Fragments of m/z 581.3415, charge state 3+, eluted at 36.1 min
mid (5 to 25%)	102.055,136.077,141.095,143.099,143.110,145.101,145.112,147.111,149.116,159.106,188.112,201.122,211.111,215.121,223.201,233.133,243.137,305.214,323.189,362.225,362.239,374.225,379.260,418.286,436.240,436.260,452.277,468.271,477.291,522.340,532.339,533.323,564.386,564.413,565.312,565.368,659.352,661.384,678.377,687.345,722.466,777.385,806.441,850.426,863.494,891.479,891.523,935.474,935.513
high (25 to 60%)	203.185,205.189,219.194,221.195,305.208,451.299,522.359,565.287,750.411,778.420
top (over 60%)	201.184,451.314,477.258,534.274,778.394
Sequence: (+304.21)-GDGPFLESLAK(+304.21), fairly high
Mods: an iTRAQ 8-plex tag on the N-terminus and an iTRAQ 8-plex tag on K11
Molecular formula: C65[13C]14H128N18[15N]2O23
Calculated monoisotopic mass: 1740.9872 Da
Bonds covered: 8 of 10
From protein: Arpin (LOC102901344, A0ABI7YP83)
Species: Felis catus
Neutral mass: 1741.003 Da
Residues whose order the peaks leave open: P4-F5, S8-L9
Annotated peaks:
  451.314 y1
  522.359 y2
  722.466 y4
  362.239 b1
  477.258 b2
  534.274 b3
  778.394 b5
  891.479 b6
  102.055 immonium E
  305.208 cleaved tag

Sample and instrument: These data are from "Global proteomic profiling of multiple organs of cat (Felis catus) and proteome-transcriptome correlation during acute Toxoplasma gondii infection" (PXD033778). Biological source: Felis catus. The sample: time: 7 days post-infection. Digestion: trypsin. Source instrument: TripleTOF 5600.